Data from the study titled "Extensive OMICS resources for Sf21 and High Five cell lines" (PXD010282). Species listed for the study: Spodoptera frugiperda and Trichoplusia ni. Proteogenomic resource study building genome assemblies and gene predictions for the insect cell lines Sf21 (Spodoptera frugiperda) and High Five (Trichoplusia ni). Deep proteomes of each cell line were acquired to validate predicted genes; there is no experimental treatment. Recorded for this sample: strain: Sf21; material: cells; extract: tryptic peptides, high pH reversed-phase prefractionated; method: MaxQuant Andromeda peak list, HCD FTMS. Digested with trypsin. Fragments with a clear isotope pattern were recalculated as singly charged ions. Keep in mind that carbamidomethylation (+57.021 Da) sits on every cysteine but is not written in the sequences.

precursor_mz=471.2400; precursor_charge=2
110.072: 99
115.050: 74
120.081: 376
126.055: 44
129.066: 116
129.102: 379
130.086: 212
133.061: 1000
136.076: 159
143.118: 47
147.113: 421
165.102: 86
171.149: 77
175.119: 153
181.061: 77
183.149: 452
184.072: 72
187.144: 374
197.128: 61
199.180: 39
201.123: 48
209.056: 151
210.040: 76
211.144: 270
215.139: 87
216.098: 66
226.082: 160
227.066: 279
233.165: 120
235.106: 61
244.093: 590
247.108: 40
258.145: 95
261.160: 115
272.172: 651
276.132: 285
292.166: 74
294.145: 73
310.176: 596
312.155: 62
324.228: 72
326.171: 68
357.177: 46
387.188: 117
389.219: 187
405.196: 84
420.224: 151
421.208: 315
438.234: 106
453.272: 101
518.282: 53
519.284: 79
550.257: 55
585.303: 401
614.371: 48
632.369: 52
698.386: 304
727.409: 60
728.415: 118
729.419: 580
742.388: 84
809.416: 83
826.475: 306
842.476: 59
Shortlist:
#1 DQLFQYK (0.99)
Modifications: none | Error: +0.0 ppm | Matched intensity: 42% | Residues whose order the peaks leave open: D1-Q2
Annotation:
120.081 → imm F
129.102 → y1-H2O
130.086 → y1-NH3
136.076 → imm Y
147.113 → y1
216.098 → a2
226.082 → b2-H2O
227.066 → b2-NH3
244.093 → b2
292.166 → y2-H2O
310.176 → y2
357.177 → b3
389.219 → internal-QLF
420.224 → y3-H2O
421.208 → y3-NH3
438.234 → y3
585.303 → y4
698.386 → y5
809.416 → y6-NH3